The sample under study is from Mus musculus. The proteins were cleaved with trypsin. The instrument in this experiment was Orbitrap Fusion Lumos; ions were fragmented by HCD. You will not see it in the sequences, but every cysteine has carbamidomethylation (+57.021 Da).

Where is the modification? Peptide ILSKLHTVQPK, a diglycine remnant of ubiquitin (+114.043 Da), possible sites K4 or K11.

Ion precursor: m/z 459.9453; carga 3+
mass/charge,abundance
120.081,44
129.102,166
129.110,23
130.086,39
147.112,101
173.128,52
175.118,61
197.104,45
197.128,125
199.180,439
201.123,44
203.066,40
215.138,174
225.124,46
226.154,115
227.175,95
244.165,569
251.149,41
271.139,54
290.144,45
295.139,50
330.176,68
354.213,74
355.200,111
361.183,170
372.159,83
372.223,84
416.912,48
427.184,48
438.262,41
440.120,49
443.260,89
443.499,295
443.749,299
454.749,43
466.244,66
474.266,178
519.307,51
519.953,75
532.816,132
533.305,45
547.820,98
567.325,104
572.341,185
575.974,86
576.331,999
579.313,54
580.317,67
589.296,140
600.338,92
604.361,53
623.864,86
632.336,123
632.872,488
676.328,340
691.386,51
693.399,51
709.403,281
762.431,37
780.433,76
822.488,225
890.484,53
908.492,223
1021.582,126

Placement on K4 fits y(2) at 244.165, y(6) at 709.403 and y(7) at 822.488; placement on K11 does not. ILSK(+114.04)LHTVQPK, modified at K4.

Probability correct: 0.99
Ion assignments:
129.102,y(1)-18
130.086,y(1)-17
147.112,y(1)
173.128,internal-LS-28
199.180,a(2)
201.123,internal-LS
226.154,y(2)-18
227.175,b(2)
244.165,y(2)
251.149,internal-LH
330.176,internal-SK(+114.04)
354.213,y(3)-18
355.200,y(6)^2+
372.223,y(3)
443.260,internal-LSK(+114.04)
466.244,internal-HTVQ
532.816,y(8)^2+
567.325,y(9)-18^2+
572.341,y(5)
576.331,y(9)^2+
580.317,internal-SK(+114.04)LH
623.864,y(10)-18^2+
632.872,y(10)^2+
691.386,y(6)-18
709.403,y(6)
822.488,y(7)